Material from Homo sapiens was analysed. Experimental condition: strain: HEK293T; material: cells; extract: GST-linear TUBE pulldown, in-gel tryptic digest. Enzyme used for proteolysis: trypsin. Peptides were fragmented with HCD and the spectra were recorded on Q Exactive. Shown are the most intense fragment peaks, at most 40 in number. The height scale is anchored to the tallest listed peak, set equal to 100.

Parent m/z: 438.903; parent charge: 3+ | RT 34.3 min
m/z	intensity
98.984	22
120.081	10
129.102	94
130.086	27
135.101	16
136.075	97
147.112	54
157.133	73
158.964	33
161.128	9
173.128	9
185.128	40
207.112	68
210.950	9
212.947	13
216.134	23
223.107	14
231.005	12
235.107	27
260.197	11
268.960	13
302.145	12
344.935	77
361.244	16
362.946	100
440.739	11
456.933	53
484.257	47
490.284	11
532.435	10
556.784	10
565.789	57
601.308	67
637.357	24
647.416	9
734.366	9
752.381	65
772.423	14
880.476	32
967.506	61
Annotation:
y1: 147.112
y2: 260.197
y3: 361.244
y4: 490.284
y5: 637.357
y6: 752.381
y7: 880.476
y7++: 440.739
y8: 967.506
y8++: 484.257
y9++: 565.789
y10++: 601.308
b2: 185.128
y1-H2O: 129.102
y1-NH3: 130.086
y6-H2O: 734.366
y9-H2O++: 556.784
a2: 157.133
int AY-CO: 207.112
int SK: 216.134
int AY: 235.107
F immonium: 120.081
Y immonium: 136.075
Hits:
- IAYSKDFETLK - almost certain, 99%
Modified residues: none; Elemental formula: C61H95N13O19; Theoretical neutral mass: 1313.6867 Da; Share of listed intensity explained: 69%; Neutral mass: 1313.687 Da; Residues whose order the peaks leave open: none